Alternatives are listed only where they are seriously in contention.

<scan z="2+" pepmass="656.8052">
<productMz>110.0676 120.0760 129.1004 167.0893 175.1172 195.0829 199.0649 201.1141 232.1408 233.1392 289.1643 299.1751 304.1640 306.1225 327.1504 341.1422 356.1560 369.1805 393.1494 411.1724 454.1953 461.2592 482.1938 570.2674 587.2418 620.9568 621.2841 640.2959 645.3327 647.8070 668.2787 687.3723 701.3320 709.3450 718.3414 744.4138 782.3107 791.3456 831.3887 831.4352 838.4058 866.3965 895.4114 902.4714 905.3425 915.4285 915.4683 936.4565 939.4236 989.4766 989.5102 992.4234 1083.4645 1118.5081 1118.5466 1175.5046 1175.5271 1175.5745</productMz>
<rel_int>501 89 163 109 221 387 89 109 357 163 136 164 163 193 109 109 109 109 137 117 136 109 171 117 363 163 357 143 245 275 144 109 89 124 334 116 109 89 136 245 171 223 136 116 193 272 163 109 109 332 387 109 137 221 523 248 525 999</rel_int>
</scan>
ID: HGESAWNLENR
Estimated confidence: very strong, 99%
Modified residues: none
Elemental formula: C55H81N19O19
Precursor mass error: +0.2 ppm
Bond coverage: 9 of 10
Order not shown by the fragments: S4-A5
Peak identities:
| m/z | ion |
|---|---|
| 1175.5271 | y10 |
| 110.0676 | Imm-H |
| 195.0829 | b2 |
| 989.4766 | y8 |
| 647.8070 | prec-18^2 |
| 645.3327 | y5 |
| 175.1172 | y1 |
| 1118.5081 | y9 |
| 306.1225 | b3-18 |
| 482.1938 | b5 |
| 668.2787 | b6 |
| 393.1494 | b4-18 |
| 289.1643 | y2 |
| 831.3887 | y6 |
| 895.4114 | b8 |
| 167.0893 | a2 |
| 782.3107 | b7 |

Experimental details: The material is from Homo sapiens. The sample: material: induced pluripotent stem cells; strain: 32R1-P32. The enzyme used for digestion was trypsin. For these measurements the instrument was TripleTOF 5600.